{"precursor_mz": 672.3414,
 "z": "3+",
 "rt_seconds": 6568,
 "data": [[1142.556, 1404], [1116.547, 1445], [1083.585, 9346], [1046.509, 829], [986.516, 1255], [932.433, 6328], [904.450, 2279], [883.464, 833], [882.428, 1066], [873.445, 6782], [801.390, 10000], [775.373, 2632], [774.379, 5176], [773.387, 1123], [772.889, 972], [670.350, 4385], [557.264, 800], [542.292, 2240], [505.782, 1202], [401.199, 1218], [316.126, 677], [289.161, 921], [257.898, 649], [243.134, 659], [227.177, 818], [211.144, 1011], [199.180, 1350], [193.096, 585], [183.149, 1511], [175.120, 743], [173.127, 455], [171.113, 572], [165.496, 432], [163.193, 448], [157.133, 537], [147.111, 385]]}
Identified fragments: 175.120: y1, 289.161: y2, 774.379: y6, 873.445: y7, 986.516: y8, 1083.585: y9, 542.292: y9++, 557.264: b5, 670.350: b6, 801.390: b7, 401.199: b7++, 932.433: b8, 1142.556: b10, 183.149: int. PL-CO, 211.144: int. PL, 243.134: int. LE
Top candidate: ERAEALMMPLVDQLENR
Confidence: 0.99
PTMs: none; Calculated mass: 2013.9976 Da; Precursor mass error: +2.4 ppm; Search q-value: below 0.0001; Protein: HEAT repeat-containing protein 1 (Heatr1, G3X9B1); Position in protein: 2013-2029; Taxon: Mus musculus; Observed mass: 2014.002 Da; Order not fixed by the main ion series: E1-A5, D12-E15

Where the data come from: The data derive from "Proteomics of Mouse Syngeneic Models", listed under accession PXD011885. Source species: Mus musculus. Proteolysis: trypsin. Run on Q Exactive, fragmented with HCD.